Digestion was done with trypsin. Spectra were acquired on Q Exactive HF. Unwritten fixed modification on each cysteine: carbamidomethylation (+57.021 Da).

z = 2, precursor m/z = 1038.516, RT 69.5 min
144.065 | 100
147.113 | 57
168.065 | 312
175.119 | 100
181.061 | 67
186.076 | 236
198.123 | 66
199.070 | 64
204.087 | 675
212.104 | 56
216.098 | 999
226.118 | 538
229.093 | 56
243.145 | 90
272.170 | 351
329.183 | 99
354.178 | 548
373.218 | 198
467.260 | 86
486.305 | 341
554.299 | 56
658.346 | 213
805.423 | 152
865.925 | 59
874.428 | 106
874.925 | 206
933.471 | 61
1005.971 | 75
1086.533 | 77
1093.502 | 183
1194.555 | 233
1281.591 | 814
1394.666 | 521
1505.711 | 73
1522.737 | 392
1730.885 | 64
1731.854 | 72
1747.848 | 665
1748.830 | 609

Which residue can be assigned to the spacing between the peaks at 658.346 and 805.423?
The gap comes to 147.077. The residue that fits is phenylalanine (F), residue mass 147.068.

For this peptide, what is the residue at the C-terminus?
Arginine (R).

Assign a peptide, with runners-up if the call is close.
1. SQIPQQLSTCQFGDLTPR (0.99)

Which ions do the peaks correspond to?
| m/z | ion |
|---|---|
| 175.12 | y1 |
| 272.17 | y2 |
| 373.22 | y3 |
| 486.31 | y4 |
| 658.35 | y6 |
| 805.42 | y7 |
| 933.47 | y8 |
| 1093.50 | y9 |
| 1194.56 | y10 |
| 1281.59 | y11 |
| 1394.67 | y12 |
| 1522.74 | y13 |
| 1747.85 | y15 |
| 874.43 | y15++ |
| 216.10 | b2 |
| 329.18 | b3 |
| 554.30 | b5 |
| 1505.71 | y13-NH3 |
| 865.93 | y15-NH3++ |
| 199.07 | b2-NH3 |
| 198.12 | internal PQ-CO |
| 226.12 | internal PQ |
| 354.18 | internal PQQ |
| 467.26 | internal QIPQ |
| 874.93 | y15++ iso1 |

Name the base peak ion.
The peak at m/z 216.098 is b2: the first 2 residues (SQ), charge 1+.

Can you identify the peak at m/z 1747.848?
It is y15 at m/z 1747.848: the last 15 residues (PQQLSTCQFGDLTPR), charge 1+.